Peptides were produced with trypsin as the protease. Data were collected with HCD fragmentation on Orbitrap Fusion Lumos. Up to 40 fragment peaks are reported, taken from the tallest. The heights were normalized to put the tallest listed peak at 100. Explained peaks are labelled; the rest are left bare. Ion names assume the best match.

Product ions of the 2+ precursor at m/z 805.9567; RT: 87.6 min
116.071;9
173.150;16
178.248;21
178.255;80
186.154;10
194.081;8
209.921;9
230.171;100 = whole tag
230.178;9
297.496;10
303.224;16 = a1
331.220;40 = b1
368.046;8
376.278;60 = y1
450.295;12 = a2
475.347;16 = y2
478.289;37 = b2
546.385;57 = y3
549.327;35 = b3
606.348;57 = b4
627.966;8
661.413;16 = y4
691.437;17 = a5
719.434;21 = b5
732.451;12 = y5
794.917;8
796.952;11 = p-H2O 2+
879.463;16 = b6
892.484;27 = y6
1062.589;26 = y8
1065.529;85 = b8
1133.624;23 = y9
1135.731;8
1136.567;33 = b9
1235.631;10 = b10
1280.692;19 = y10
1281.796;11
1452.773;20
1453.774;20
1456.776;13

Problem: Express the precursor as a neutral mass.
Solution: 1609.899 Da, which is the difference m/z − 1.00728 multiplied by 2.

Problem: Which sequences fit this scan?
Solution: (+229.16)-TFAGIC(+57.02)ADAVK(+229.16) (99%)

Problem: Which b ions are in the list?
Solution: b1, b2, b3, b4, b5, b6, b8, b9 and b10.

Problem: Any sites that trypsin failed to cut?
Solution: No missed sites.